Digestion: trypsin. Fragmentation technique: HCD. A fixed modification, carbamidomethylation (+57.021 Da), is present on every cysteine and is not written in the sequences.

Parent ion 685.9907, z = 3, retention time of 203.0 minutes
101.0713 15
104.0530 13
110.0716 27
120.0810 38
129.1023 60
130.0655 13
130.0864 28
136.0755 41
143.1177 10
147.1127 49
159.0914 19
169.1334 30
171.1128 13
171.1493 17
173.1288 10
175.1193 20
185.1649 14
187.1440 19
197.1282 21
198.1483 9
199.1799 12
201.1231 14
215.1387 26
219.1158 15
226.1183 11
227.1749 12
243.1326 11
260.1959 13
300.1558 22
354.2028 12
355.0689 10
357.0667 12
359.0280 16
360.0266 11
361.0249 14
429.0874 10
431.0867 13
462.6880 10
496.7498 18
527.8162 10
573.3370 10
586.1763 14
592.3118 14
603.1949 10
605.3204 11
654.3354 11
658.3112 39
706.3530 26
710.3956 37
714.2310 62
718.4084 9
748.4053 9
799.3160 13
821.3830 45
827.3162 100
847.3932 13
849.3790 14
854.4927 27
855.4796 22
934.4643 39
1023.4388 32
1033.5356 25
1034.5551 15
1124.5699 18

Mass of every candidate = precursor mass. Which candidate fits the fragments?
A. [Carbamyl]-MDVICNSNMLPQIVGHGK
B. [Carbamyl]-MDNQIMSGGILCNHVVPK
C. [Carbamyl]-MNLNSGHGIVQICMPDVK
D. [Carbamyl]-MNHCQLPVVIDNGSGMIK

D, peptide [Carbamyl]-MNHCQLPVVIDNGSGMIK.

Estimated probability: 0.90
Fragment ions: [(827.3162, "b6"), (714.2310, "b5"), (129.1023, "y1-18"), (147.1127, "y1"), (821.3830, "y8"), (934.4643, "y9"), (1023.4388, "b8"), (130.0864, "y1-17"), (110.0716, "imm H"), (706.3530, "y7"), (1033.5356, "y10"), (101.0713, "imm Q"), (592.3118, "y6"), (586.1763, "b4"), (260.1959, "y2"), (104.0530, "imm M"), (462.6880, "b7^2+")]